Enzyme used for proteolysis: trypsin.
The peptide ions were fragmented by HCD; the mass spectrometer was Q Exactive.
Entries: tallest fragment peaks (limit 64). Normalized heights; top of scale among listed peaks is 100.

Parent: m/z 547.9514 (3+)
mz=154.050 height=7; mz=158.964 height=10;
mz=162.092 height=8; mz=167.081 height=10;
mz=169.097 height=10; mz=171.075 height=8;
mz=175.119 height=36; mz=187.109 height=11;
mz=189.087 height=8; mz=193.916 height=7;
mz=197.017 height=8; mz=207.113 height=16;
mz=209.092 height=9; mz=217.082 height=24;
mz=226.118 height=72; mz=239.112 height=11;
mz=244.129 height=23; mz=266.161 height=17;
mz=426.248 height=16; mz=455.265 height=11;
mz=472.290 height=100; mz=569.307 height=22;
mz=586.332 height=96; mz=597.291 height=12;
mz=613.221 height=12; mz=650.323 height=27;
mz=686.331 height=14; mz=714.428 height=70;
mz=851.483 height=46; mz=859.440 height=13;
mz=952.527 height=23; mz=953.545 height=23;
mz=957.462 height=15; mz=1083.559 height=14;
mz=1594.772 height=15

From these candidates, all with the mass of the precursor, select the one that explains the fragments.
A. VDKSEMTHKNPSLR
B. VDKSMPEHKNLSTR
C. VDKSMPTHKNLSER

A - VDKSEMTHKNPSLR. Per candidate, the matched b and y ions number 9 for A, 2 for B and 2 for C.

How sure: 0.99
Assigned peaks: 175.12: y1; 472.29: y4; 586.33: y5; 714.43: y6; 851.48: y7; 426.25: y7++; 952.53: y8; 1083.56: y9; 650.32: y11++; 455.27: y4-NH3; 569.31: y5-NH3; 187.11: a2; 189.09: int(SE-CO); 217.08: int(SE); 239.11: int(TH); 244.13: int(DK); 266.16: int(HK)